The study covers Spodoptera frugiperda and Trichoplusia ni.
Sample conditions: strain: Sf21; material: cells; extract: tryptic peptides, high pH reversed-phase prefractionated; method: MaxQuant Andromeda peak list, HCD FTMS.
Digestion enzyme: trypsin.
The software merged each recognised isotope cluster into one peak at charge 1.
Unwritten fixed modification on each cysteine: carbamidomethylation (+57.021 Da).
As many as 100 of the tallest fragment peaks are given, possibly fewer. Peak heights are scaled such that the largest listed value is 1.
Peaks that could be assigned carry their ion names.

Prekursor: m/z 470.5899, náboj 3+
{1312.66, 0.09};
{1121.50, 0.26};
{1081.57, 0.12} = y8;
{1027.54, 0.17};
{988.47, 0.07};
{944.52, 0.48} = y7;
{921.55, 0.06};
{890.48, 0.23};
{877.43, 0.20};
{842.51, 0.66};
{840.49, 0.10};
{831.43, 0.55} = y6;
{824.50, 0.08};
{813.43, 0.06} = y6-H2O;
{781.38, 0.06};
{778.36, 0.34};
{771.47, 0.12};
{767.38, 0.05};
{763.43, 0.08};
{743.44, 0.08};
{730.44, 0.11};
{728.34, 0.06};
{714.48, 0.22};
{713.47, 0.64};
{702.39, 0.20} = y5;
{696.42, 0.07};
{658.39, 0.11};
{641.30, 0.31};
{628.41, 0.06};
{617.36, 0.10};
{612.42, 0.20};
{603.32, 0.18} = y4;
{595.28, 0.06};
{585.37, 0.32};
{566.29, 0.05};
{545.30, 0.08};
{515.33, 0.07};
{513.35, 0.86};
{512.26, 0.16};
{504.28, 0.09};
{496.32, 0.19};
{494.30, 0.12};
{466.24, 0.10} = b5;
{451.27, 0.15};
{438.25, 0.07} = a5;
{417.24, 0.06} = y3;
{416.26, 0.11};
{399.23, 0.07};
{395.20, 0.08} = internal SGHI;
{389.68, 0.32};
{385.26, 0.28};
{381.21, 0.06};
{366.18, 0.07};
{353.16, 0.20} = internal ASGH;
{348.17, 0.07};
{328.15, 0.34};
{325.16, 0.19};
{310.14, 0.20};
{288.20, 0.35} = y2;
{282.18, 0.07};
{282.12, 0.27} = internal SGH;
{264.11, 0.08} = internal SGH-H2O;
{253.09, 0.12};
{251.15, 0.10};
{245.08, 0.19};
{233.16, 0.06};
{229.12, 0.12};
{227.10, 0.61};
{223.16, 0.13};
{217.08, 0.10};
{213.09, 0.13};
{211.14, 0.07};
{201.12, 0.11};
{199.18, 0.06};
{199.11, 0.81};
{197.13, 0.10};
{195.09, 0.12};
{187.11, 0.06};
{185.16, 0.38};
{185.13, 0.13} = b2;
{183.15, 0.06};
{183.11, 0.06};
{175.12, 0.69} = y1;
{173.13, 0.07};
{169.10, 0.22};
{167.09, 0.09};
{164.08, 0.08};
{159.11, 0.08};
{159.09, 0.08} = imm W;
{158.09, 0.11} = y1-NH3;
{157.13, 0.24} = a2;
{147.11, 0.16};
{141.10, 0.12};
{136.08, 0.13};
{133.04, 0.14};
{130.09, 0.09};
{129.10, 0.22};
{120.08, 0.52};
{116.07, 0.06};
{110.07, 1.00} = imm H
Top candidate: IASGHIEVWELR (confidence 0.99)
Calculated monoisotopic mass: 1408.7463 Da
Error: +1.1 ppm
Explained intensity: 27%
Backbone bonds with an ion: 9 of 11
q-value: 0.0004
Observed mass: 1408.748 Da
Stretches of unproven order: I1-A2, S3-G4